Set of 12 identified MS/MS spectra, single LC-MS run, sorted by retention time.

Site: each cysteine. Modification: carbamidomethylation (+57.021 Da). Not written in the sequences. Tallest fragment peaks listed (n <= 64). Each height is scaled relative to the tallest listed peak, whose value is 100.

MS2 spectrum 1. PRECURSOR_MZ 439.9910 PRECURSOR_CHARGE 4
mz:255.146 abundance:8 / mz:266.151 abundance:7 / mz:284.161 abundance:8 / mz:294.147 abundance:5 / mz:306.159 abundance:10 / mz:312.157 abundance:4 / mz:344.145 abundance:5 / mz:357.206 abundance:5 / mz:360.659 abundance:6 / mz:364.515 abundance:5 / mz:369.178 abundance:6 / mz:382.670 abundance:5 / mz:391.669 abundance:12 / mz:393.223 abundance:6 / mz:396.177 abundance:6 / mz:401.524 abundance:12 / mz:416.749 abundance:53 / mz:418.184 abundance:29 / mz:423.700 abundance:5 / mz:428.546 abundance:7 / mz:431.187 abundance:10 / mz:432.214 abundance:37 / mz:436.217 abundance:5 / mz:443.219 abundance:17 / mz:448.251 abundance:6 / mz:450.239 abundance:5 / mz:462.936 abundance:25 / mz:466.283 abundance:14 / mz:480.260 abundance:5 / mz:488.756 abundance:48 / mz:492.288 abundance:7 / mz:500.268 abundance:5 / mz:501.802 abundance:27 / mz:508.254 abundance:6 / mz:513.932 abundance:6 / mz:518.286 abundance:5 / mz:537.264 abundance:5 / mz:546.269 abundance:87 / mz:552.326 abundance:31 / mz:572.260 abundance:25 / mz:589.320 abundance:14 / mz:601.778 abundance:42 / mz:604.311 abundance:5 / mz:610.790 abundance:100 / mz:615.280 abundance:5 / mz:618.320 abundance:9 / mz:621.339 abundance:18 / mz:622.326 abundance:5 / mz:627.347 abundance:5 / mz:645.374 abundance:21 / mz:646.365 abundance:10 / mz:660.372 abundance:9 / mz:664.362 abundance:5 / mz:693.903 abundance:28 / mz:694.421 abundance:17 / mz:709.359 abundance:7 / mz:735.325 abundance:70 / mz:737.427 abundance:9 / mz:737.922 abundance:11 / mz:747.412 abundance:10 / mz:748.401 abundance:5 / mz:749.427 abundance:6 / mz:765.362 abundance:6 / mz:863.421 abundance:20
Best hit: DAPSPSVTAVPRPHAVR (90%)
PTMs: none | Molecular formula: C76H125N25O23 | Theoretical neutral mass: 1755.9380 Da
What each peak is:
ion	m/z
y7++	416.749
y10++	552.326
y13++	693.903
y9++	501.802
y13+++	462.936
y12++	645.374
y8++	466.283
internal PHA	306.159
internal PSV	284.161
internal PSV-H2O	266.151
internal PSPS	369.178

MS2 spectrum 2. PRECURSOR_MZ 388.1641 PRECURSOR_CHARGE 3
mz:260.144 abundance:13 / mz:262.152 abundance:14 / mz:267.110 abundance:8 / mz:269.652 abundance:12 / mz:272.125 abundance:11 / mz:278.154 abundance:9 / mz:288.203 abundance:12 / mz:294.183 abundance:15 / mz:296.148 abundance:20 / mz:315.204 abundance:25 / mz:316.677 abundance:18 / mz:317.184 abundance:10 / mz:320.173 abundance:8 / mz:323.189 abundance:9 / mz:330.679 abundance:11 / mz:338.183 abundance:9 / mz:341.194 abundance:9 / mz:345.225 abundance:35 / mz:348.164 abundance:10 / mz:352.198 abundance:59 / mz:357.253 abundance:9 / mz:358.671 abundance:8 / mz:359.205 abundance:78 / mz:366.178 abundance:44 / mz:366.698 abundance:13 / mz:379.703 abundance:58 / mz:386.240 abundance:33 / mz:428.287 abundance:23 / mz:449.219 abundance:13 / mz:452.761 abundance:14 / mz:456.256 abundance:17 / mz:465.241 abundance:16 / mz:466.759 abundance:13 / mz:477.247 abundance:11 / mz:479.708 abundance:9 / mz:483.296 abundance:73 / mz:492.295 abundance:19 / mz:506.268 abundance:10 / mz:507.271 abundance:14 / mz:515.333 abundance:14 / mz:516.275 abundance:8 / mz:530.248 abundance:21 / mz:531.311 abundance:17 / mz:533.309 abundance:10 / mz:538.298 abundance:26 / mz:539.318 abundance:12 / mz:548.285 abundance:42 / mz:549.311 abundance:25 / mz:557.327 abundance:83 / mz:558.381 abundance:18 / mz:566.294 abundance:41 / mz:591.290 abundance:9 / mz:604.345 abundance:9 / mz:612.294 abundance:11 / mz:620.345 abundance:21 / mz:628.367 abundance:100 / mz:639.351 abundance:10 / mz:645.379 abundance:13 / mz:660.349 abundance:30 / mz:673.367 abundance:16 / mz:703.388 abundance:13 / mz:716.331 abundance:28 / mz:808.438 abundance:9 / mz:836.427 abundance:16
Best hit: ADEMWSHMR (90%)
PTMs: none | Molecular formula: C48H71N15O15S2 | Theoretical neutral mass: 1161.4695 Da
What each peak is:
ion	m/z
y5	716.331
y4	530.248
y7-H2O++	479.708
y5++	358.671

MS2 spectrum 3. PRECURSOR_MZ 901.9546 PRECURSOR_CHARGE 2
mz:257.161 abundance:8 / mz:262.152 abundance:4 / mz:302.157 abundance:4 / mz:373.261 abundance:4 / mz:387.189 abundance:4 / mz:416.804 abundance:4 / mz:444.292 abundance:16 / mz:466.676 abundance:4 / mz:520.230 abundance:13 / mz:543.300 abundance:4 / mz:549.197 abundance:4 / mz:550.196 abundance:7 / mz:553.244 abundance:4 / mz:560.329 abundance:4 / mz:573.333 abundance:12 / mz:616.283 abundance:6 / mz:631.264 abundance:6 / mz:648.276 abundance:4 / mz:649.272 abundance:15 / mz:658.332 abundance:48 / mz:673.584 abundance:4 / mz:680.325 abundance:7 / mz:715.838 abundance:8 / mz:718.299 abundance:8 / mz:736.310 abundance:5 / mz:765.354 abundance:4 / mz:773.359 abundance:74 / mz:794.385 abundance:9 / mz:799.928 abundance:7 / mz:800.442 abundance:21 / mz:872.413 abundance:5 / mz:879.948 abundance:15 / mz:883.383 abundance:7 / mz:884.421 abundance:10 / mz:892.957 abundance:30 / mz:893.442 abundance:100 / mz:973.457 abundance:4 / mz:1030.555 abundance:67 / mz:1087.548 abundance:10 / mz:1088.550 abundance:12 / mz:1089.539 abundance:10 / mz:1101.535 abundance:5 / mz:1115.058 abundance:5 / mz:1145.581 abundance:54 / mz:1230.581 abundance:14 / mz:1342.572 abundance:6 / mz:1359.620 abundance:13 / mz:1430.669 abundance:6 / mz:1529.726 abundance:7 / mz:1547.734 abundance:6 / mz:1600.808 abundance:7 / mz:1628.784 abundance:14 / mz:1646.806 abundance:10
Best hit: RVTWDDSLQEEAVVR (99%)
PTMs: none | Molecular formula: C77H123N23O27 | Theoretical neutral mass: 1801.8959 Da
What each peak is:
ion	m/z
parent-NH3++	893.442
b6	773.359
y9	1030.555
y10	1145.581
b5	658.332
parent-H2O++	892.957
y4	444.292
b14	1628.784
b10	1230.581
b11	1359.620
y5	573.333
y14	1646.806
b12++	715.838
y2-NH3	257.161
b13	1529.726
a14	1600.808
b11++	680.325
b12	1430.669
y13	1547.734
b11-NH3	1342.572
b9	1101.535
y3	373.261
b8	973.457
b13++	765.354
b4	543.300

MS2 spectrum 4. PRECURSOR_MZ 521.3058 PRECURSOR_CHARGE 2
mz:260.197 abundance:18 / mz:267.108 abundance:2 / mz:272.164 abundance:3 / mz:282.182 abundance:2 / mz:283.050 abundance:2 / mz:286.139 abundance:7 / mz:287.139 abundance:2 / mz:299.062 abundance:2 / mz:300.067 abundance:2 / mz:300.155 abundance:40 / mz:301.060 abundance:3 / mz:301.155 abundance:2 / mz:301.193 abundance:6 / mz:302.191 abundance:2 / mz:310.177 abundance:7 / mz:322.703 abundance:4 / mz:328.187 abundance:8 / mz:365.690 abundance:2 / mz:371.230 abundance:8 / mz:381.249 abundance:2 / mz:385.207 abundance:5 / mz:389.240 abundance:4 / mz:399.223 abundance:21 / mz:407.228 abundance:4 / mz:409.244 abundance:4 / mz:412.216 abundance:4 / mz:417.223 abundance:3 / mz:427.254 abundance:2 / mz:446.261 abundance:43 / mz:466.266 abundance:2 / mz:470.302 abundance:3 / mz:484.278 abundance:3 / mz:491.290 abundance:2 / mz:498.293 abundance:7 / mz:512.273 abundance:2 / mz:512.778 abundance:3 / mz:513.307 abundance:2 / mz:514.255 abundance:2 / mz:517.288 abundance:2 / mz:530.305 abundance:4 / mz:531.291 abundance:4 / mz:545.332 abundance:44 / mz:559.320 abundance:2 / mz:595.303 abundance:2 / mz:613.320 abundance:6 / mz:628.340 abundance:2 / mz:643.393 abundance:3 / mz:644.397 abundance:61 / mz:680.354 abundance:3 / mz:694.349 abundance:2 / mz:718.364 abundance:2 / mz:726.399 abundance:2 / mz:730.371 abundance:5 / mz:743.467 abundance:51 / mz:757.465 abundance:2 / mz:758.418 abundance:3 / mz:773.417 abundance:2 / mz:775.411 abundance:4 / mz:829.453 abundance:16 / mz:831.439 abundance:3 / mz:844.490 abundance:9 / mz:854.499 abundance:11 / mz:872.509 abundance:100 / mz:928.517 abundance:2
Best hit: IVADILAGNR (90%)
PTMs: none | Molecular formula: C45H80N14O14 | Theoretical neutral mass: 1040.5978 Da
What each peak is:
ion	m/z
b4	399.223
y8	829.453
a4	371.230
y5	530.305
y7	758.418
y4	417.223
y6	643.393
y9	928.517

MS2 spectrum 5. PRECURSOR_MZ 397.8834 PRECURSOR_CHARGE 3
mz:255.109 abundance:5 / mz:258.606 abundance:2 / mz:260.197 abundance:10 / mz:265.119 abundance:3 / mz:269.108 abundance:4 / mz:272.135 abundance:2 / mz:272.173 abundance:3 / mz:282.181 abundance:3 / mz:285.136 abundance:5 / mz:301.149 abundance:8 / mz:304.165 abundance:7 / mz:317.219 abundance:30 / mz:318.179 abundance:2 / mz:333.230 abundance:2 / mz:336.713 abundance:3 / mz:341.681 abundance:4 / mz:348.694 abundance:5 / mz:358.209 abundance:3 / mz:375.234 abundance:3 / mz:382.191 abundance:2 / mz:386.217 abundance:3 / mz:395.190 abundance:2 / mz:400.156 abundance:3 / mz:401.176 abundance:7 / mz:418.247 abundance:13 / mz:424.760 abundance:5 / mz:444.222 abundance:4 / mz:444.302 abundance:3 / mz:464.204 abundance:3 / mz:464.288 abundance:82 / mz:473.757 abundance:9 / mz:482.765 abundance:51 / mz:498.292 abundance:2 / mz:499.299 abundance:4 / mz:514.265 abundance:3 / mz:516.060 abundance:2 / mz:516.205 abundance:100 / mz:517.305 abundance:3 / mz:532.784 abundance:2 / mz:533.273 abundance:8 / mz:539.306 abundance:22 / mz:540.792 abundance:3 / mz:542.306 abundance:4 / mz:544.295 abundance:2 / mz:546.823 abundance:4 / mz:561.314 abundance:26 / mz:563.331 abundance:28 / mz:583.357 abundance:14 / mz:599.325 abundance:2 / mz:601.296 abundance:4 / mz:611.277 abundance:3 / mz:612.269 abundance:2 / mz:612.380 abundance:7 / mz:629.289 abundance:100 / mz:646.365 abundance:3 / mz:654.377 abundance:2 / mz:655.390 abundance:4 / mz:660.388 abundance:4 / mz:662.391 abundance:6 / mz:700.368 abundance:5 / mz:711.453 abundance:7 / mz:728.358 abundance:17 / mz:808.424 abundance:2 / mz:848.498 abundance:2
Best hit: DREDLVFGIK (99%)
PTMs: none | Molecular formula: C53H86N14O17 | Theoretical neutral mass: 1190.6295 Da
What each peak is:
ion	m/z
b4	516.205
b5	629.289
y4	464.288
y3	317.219
b6	728.358
y2	260.197
internal VFG	304.165
b3	401.176
a6	700.368
b2-NH3	255.109
a5	601.296
y5++	282.181
b9-H2O++	514.265
b5-H2O	611.277
b5-NH3	612.269
internal FGI	318.179
b4++	258.606
b2	272.135

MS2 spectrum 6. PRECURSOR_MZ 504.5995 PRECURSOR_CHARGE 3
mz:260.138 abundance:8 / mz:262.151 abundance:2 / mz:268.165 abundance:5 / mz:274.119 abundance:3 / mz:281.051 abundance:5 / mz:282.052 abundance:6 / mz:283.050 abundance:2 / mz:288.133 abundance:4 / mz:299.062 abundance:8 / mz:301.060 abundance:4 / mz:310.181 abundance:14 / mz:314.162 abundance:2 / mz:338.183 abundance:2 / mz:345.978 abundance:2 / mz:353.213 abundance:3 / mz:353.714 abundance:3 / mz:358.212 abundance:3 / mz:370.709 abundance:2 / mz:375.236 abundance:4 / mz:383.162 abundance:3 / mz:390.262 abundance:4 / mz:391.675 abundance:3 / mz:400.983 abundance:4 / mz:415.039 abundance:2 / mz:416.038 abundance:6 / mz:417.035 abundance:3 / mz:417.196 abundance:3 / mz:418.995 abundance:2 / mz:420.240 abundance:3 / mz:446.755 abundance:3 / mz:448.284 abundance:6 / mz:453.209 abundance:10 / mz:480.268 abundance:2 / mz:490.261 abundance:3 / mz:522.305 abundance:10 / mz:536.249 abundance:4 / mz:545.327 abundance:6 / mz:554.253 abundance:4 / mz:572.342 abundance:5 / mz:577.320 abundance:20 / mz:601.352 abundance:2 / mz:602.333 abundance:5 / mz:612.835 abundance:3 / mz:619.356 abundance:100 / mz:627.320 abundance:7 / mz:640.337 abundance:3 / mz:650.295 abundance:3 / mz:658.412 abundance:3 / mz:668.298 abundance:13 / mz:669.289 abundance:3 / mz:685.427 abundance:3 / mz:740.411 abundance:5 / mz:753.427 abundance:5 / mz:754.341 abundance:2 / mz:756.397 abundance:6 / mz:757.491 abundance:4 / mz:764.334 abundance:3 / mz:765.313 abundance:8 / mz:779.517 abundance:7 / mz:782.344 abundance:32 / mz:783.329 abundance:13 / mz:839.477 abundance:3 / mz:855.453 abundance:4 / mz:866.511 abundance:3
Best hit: TWTDAALLDHLQK (90%)
PTMs: none | Molecular formula: C68H106N18O21 | Theoretical neutral mass: 1510.7780 Da
What each peak is:
ion	m/z
a2	260.138
parent++	756.397
y6	753.427
b2	288.133
y7	866.511
y5	640.337
y11++	612.835
Probably co-isolated: HSLDTNNIPFLSR [z=3] - y2 262.151, b3 338.183, y3 375.236, b4 453.209, y4 522.305, y5 619.356, b6 668.298, b7 782.344

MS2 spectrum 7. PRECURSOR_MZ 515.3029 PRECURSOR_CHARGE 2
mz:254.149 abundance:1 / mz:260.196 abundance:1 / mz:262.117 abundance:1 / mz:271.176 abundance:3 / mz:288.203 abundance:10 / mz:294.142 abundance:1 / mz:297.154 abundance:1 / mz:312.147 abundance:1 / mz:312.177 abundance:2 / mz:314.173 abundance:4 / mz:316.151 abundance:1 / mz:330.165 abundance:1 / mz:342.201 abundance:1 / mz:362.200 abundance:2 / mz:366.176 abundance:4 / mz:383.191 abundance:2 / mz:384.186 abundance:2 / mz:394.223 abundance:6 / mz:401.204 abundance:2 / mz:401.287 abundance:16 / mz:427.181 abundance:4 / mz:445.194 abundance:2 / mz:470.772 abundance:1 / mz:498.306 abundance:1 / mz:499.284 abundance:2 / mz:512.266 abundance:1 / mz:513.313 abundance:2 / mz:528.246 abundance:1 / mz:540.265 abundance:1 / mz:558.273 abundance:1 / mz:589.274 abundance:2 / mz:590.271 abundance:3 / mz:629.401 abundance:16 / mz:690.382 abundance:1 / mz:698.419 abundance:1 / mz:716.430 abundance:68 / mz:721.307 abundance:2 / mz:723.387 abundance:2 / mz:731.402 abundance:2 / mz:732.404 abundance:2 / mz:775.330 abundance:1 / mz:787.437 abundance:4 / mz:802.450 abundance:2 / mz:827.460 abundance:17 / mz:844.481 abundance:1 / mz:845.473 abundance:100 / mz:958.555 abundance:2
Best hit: ALESLDILR (99%)
PTMs: none | Molecular formula: C45H80N12O15 | Theoretical neutral mass: 1028.5866 Da
What each peak is:
ion	m/z
y7	845.473
y6	716.430
y7-H2O	827.460
y3	401.287
y5	629.401
y2	288.203
b3	314.173
y2-NH3	271.176
b4-H2O	383.191
b4	401.204
y8	958.555
y4-NH3	499.284
internal ESLD	445.194
y6-H2O	698.419
internal LES	330.165
y8-H2O++	470.772
internal LDI	342.201
internal SLD	316.151
y4-H2O	498.306

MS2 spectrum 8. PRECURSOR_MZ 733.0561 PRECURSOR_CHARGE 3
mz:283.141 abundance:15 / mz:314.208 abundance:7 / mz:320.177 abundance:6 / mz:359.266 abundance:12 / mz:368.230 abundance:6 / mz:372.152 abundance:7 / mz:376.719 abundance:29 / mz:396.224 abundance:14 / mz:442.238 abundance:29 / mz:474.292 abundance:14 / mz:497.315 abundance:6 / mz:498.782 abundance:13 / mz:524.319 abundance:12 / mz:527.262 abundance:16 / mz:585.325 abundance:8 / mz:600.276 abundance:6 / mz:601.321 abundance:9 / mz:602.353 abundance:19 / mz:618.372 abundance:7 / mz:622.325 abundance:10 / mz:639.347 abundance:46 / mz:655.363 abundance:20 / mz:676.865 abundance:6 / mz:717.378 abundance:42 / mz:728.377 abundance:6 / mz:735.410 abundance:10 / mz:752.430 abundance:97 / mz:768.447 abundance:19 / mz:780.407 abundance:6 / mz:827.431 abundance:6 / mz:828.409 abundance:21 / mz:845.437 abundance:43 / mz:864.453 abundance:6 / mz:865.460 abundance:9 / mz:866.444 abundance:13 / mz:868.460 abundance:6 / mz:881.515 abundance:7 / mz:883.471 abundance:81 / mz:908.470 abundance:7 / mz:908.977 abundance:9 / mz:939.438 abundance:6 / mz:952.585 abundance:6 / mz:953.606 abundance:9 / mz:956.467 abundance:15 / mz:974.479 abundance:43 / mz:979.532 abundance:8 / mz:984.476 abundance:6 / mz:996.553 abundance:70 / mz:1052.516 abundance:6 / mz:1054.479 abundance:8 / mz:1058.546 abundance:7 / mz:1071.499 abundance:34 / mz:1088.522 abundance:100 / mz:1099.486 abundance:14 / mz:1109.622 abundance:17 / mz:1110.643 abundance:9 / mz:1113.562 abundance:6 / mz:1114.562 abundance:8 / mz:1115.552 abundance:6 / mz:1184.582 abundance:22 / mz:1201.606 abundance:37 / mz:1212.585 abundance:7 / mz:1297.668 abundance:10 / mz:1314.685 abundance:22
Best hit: DLKPANIMLLNEQDQDLVK (99%)
PTMs: none | Molecular formula: C95H161N25O32S | Theoretical neutral mass: 2196.1460 Da
What each peak is:
ion	m/z
y9	1088.522
b7	752.430
b8	883.471
b9	996.553
b6	639.347
y8	974.479
y7	845.437
y6	717.378
y10	1201.606
y9-NH3	1071.499
b7++	376.719
b8++	442.238
y11	1314.685
y10-NH3	1184.582
y7-NH3	828.409
y5	602.353
internal PANIM	527.262
y8-H2O	956.467
internal PAN	283.141
y4	474.292
internal PANI	396.224
b9++	498.782
b8-NH3	866.444
y3	359.266
y11-NH3	1297.668
b7-NH3	735.410
b6-NH3	622.325
b8-H2O	865.460
b9-NH3	979.532
y5-NH3	585.325
internal NEQ	372.152
y7-H2O	827.431
b12++	676.865
b6++	320.177

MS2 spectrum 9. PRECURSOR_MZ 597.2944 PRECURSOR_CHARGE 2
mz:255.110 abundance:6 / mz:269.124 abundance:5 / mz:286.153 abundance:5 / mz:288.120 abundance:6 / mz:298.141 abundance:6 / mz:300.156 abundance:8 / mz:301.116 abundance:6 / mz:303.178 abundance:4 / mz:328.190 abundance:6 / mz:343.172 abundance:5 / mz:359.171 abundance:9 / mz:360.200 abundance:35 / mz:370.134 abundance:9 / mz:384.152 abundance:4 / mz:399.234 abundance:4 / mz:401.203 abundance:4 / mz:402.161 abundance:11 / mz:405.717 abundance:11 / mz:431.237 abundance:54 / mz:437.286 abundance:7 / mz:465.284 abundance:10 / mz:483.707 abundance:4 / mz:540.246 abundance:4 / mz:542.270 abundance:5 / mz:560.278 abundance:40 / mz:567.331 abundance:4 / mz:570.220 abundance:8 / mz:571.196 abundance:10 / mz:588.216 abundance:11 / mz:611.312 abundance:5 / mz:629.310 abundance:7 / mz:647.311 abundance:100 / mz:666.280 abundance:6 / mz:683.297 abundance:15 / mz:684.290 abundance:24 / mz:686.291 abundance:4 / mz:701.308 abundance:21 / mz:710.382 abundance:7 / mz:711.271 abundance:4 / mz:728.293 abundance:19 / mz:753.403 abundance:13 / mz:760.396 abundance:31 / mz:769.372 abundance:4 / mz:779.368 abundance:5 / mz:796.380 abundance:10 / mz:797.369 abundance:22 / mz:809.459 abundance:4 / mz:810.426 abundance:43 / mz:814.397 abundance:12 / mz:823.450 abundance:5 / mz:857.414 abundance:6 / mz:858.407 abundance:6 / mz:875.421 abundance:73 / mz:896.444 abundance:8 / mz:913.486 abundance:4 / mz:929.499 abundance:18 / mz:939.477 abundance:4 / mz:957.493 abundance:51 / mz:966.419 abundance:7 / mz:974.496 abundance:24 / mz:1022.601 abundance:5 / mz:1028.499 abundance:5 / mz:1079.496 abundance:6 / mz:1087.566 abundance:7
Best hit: ERLPAWGFMS (99%)
PTMs: none | Molecular formula: C55H80N14O14S | Theoretical neutral mass: 1192.5699 Da
What each peak is:
ion	m/z
b8	957.493
b7	810.426
a8	929.499
b6	753.403
b7++	405.717
b2	286.153
b2-NH3	269.124
b3	399.234
b8-H2O	939.477
b5	567.331
Probably co-isolated: DANTGELLVDLSEAGQR [z=3] - b3 301.116, y2 303.178, y3 360.200, b4 402.161, y4 431.237, y5 560.278, y6 647.311, b7 701.308, y7 760.396, b8 814.397, y8 875.421, y9 974.496

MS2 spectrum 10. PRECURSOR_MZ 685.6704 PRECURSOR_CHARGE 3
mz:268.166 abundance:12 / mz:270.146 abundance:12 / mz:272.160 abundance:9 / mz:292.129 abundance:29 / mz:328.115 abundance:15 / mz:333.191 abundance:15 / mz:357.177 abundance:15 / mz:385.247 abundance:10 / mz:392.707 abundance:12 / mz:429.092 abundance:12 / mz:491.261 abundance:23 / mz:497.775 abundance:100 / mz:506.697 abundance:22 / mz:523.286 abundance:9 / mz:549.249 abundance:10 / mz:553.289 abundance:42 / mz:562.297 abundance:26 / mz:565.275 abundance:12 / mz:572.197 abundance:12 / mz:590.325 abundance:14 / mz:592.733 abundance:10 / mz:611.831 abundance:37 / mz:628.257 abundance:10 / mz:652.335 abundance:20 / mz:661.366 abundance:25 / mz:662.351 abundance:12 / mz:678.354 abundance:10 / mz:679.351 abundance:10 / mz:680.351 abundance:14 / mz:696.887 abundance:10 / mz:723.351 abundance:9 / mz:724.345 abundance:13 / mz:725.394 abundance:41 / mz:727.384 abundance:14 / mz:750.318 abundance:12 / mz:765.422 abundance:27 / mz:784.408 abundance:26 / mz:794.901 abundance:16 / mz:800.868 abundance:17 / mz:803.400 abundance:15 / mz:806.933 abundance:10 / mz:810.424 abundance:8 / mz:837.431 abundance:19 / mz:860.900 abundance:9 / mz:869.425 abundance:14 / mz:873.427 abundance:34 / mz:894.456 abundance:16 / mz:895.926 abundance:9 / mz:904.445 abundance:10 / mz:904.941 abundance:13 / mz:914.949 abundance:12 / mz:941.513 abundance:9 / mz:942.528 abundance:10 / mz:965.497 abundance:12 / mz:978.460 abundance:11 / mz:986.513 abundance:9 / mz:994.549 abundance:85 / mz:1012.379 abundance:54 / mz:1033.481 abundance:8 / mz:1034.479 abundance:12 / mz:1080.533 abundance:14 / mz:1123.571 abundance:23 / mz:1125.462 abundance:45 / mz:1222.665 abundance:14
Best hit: TSVMVGLGETDAELEQTFK (90%)
PTMs: none | Molecular formula: C88H143N21O33S | Theoretical neutral mass: 2053.9878 Da
What each peak is:
ion	m/z
y6	765.422
y5	652.335
y7	894.456
y9	1080.533
b8-H2O	727.384
b3-H2O	270.146
y8	965.497
y4	523.286
Probably co-isolated: MMGHDLPDDLYGAVVEPLGHVSAASR [z=4] - y3 333.191, y5 491.261, b5 572.197, y6 590.325, y8 784.408, y10 994.549, y12 1222.665

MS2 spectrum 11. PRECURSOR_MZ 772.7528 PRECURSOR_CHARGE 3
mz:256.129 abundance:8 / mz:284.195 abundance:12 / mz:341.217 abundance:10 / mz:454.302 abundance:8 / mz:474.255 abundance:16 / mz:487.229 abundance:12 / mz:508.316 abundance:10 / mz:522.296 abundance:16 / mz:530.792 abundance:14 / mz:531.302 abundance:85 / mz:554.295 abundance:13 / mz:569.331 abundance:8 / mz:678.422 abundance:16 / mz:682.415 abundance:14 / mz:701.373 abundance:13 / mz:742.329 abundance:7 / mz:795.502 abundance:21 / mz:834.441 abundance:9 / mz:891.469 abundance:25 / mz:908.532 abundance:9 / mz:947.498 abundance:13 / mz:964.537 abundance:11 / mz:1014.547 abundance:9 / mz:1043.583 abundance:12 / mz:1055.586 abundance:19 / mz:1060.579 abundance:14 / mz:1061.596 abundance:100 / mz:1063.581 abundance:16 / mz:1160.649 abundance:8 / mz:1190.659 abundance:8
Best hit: ILGVALDLMEAEPGTQAVFITK (90%)
PTMs: none | Molecular formula: C105H174N24O32S | Theoretical neutral mass: 2315.2447 Da
What each peak is:
ion	m/z
y10	1061.596
y10++	531.302
b8	795.502
b10	1055.586
y10-H2O++	522.296
y6	678.422
y9-NH3++	474.255
b7	682.415
internal PGTQAV	554.295
y10-H2O	1043.583
b3	284.195
y9	964.537
internal LGVA	341.217
y4	508.316
b9-H2O	908.532
y11	1190.659
internal PGT	256.129
b5	454.302

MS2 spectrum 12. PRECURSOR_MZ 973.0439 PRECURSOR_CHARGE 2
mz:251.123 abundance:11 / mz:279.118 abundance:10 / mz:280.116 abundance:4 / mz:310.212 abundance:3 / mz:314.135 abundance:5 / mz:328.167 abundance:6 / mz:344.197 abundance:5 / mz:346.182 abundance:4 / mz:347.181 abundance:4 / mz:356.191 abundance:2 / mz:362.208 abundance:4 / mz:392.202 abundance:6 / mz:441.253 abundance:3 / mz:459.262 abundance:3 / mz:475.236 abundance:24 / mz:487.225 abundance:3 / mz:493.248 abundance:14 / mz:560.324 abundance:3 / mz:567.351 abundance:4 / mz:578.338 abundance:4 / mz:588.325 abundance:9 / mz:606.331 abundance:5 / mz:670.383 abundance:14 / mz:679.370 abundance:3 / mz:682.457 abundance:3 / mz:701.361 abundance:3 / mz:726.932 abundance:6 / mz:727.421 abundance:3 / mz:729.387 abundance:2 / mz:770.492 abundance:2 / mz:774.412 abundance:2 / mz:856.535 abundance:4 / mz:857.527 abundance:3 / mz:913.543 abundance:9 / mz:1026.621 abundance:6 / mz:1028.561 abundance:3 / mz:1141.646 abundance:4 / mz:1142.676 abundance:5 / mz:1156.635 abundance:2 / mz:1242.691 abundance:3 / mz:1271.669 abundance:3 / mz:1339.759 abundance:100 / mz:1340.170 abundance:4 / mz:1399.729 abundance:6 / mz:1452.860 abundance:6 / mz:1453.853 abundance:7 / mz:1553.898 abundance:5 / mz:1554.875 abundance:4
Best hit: FMLTLPTDLGSSPVLVVR (99%)
PTMs: none | Molecular formula: C89H149N21O25S | Theoretical neutral mass: 1944.0754 Da
What each peak is:
ion	m/z
y13	1339.759
b4-H2O	475.236
y13++	670.383
b4	493.248
a2	251.123
b2	279.118
y9	913.543
b5-H2O	588.325
y14 isotope	1453.853
y10	1026.621
b3	392.202
y14	1452.860
y14++	726.932
internal MLT-H2O	328.167
internal PTD	314.135
y15	1553.898
b5	606.331
y8	856.535
a5	578.338
y11	1141.646
internal MLT	346.182
y12	1242.691
y6	682.457
internal PVL	310.212
internal MLTL	459.262

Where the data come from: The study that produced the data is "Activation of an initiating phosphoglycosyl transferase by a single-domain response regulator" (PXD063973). The analysed material came from Myxococcus xanthus DK 1622. Proteolysis: trypsin. The measurements used Orbitrap Exploris 480 as the mass spectrometer and HCD for fragmentation.